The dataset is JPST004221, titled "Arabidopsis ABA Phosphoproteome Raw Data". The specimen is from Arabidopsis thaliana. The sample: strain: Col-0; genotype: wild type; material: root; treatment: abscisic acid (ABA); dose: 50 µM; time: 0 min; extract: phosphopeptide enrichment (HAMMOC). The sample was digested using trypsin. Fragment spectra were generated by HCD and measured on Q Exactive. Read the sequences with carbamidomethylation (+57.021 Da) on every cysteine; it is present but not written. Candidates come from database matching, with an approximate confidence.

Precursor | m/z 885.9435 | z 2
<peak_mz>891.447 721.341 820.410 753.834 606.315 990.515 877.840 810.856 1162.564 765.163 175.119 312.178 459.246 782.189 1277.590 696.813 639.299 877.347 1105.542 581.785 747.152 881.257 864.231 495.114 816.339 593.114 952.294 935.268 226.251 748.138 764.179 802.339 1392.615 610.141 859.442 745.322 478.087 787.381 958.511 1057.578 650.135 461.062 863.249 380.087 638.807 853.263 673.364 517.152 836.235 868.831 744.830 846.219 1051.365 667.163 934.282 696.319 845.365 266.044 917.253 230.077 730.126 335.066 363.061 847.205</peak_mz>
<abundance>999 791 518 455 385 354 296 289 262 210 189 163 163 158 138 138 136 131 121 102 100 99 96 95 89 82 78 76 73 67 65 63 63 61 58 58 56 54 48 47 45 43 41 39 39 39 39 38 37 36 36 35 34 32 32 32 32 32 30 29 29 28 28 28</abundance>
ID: ANNADEVVVWGSGSPLR - moderate, 75%
Observed mass: 1769.872 Da
Marked peaks: {"y(1)": 175.119, "y(7)": 673.364, "y(8)": 859.442, "y(9)": 958.511, "y(10)": 1057.578}